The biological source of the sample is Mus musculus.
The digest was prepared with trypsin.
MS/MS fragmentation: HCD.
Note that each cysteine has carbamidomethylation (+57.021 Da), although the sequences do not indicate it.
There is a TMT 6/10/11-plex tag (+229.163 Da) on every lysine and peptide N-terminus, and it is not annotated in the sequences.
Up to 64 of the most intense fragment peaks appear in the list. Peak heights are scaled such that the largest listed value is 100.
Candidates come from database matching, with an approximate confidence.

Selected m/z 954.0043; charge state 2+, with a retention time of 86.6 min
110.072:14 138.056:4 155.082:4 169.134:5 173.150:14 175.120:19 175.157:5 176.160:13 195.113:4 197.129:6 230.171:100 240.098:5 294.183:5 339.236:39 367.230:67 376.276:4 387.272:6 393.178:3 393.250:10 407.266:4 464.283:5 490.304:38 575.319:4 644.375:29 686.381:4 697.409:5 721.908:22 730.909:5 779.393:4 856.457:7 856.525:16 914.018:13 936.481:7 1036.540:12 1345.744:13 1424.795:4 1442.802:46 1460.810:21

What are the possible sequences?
{"HPPVLT[Phospho]PPDQEVIR": "99%"}

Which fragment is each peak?
H immonium (110.07) | int(PV-CO) (169.13) | y1 (175.12) | int(PP) (195.11) | int(PV) (197.13) | intact tag (230.17) | int(PPV) (294.18) | a1 (339.24) | b1 (367.23) | y3 (387.27) | int(PPVL) (407.27) | b2 (464.28) | y10-H3PO4++ (575.32) | y5 (644.38) | y13-H3PO4++ (721.91) | y7 (856.46) | b6-H3PO4 (856.53) | y9-H3PO4 (1036.54) | y12-H3PO4 (1345.74) | y13-H3PO4 (1442.80)

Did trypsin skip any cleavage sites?
No site was missed.

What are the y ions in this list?
y1, y3, y5 and y7.

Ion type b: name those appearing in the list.
b1 and b2.